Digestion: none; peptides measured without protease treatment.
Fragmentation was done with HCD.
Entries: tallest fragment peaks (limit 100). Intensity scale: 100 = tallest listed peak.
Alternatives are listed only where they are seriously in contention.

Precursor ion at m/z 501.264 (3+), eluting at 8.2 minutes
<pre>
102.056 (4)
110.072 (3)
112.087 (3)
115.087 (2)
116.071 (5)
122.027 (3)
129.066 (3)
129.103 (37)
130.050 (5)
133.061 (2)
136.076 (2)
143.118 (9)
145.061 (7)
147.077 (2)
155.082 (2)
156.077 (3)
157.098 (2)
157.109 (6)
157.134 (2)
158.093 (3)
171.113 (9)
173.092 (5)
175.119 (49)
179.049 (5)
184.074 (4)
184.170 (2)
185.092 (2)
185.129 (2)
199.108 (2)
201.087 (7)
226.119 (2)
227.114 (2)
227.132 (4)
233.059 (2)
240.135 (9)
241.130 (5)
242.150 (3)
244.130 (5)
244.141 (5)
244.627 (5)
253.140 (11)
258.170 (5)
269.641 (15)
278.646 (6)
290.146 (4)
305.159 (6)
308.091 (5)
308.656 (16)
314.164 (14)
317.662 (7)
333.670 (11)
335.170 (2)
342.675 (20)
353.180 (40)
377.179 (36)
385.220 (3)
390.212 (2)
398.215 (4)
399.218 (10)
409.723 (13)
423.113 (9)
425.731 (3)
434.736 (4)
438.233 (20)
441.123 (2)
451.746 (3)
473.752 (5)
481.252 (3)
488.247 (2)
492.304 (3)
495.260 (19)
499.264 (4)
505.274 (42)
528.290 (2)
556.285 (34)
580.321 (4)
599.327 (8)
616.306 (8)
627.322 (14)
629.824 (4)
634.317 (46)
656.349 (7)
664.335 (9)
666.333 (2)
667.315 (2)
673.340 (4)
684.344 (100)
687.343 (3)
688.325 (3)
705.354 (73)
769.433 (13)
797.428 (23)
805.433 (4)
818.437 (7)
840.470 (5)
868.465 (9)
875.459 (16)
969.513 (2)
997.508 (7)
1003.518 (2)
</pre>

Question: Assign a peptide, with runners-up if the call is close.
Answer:
1. RSPGTGAGLAEKSDR: high

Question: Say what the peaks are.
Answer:
mz,ion
175.119,y1
290.146,y2
377.179,y3
505.274,y4
253.140,y4^2
634.317,y5
317.662,y5^2
705.354,y6
353.180,y6^2
818.437,y7
409.723,y7^2
875.459,y8
438.233,y8^2
473.752,y9^2
1003.518,y10
629.824,y13^2
673.340,y14^2
244.141,b2
398.215,b4
499.264,b5
556.285,b6
278.646,b6^2
627.322,b7
314.164,b7^2
684.344,b8
342.675,b8^2
797.428,b9
399.218,b9^2
868.465,b10
434.736,b10^2
997.508,b11
664.335,b14^2
157.109,y1-H2O
158.093,y1-NH3
488.247,y4-NH3
244.627,y4-NH3^2
616.306,y5-H2O
308.656,y5-H2O^2
687.343,y6-H2O
688.325,y6-NH3
227.114,b2-NH3
481.252,b5-H2O
241.130,b5-H2O^2
269.641,b6-H2O^2
305.159,b7-H2O^2
666.333,b8-H2O
667.315,b8-NH3
333.670,b8-H2O^2
390.212,b9-H2O^2
425.731,b10-H2O^2
528.290,a6
599.327,a7
656.349,a8
769.433,a9
840.470,a10
969.513,a11
495.260,p-H2O^3
129.066,int GA
143.118,int GL-CO
155.082,int PG
157.098,int SP-CO
157.134,int LA-CO
171.113,int GL
173.092,int AE-CO
185.092,int SP
185.129,int LA
201.087,int AE
242.150,int AGL
102.056,imm. E
112.087,imm. R-NH3